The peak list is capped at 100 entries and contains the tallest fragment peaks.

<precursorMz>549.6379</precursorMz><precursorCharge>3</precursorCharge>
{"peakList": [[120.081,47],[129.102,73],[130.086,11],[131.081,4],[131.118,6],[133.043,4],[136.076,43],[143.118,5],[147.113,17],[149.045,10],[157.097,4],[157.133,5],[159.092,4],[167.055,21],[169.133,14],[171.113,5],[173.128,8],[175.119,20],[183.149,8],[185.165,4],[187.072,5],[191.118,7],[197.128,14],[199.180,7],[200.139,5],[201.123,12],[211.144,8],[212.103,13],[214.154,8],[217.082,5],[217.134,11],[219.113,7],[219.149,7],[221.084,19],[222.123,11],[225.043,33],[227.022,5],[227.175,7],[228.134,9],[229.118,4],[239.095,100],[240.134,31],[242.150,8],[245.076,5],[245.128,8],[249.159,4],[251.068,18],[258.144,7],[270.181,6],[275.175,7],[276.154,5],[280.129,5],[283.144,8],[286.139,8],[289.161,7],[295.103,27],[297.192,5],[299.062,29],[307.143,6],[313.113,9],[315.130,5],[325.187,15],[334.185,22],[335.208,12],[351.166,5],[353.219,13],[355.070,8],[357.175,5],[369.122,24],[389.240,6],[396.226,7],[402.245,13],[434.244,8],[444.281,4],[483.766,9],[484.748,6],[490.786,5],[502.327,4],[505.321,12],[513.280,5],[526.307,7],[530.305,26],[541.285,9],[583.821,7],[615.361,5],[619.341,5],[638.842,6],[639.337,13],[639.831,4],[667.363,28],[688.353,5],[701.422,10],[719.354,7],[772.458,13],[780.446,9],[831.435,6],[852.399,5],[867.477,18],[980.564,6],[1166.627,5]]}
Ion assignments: y1 +R at 175.119 | y2 +N at 289.161 | y3 +L at 402.245 | y4 +Q at 530.305 | y5 +H at 667.363 | y5(2+) at 334.185 | y6 +L at 780.446 | y7 +S at 867.477 | y7(2+) at 434.244 | y8 +L at 980.564 | y8(2+) at 490.786 | y9(2+) +A at 526.307 | y10 +D at 1166.627 | y10(2+) at 583.821 | b2 +(pyro)-QK at 240.134 | b3 +L at 353.219 | y4-NH3 at 513.280 | y11-H2O(2+) at 638.842 | y11-NH3(2+) at 639.337 | b2-H2O at 222.123 | b3-H2O at 335.208 | int QDA at 315.130 | int LQD at 357.175
Hits:
  (pyro)-QKLQDALSLHQLNR: near certain, 99%
Chemical formula: C71H119N23O22
Error: +1.1 ppm
Measured neutral mass: 1645.892 Da
Stretches of unproven order: Q1-K2

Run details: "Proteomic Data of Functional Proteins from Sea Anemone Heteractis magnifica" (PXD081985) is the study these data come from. Recorded for this sample: organism: Heteractis magnifica; material: tentacle tissue. Proteins were proteolysed with trypsin. Peptides were fragmented with HCD and the spectra were recorded on Q Exactive.